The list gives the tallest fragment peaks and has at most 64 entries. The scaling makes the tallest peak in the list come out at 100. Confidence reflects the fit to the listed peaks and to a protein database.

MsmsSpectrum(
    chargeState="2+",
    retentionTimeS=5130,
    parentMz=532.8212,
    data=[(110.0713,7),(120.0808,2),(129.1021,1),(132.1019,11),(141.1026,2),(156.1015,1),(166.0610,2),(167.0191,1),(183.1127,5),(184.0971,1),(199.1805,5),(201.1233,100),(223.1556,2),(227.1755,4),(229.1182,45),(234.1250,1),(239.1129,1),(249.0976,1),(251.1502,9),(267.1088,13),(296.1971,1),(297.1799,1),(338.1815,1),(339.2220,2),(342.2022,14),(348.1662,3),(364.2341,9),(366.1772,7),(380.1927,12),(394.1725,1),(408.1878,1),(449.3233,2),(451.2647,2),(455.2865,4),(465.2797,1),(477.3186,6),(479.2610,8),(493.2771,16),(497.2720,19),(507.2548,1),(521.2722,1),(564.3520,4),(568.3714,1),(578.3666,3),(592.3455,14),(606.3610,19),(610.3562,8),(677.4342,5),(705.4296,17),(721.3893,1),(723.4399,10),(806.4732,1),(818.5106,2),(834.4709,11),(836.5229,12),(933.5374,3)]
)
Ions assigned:
y1 +L 132.1019
y4 +HEV 497.2720
y5 +I 610.3562
y6 +L 723.4399
y7 +L 836.5229
b2 +DL 229.1182
b3 +L 342.2022
b4 +L 455.2865
b5 +I 568.3714
b6 +H 705.4296
b7 +E 834.4709
b8 +V 933.5374
y4-H2O 479.2610
y5-H2O 592.3455
y7-H2O 818.5106
a2 201.1233
a6 677.4342
a7 806.4732
internal LL-CO 199.1805
internal IH-CO 223.1556
internal LL 227.1755
internal HE-CO 239.1129
internal HE-H2O 249.0976
internal IH 251.1502
internal HE 267.1088
internal HEV-H2O 348.1662
internal LIH 364.2341
internal HEV 366.1772
internal IHE 380.1927
internal LLIH 477.3186
internal LIHE 493.2771
imm H 110.0713
Leading candidate: DLLLIHEVL [secure]
Theoretical neutral mass: 1063.6277 Da; Bonds covered: 7 of 8; Neutral mass: 1063.628 Da

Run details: Species in the dataset: Escherichia coli and Homo sapiens. The sample: strain: A549; material: cells. The peptides were measured without protease digestion. Instrument: Orbitrap Exploris 480 (fragmentation by HCD).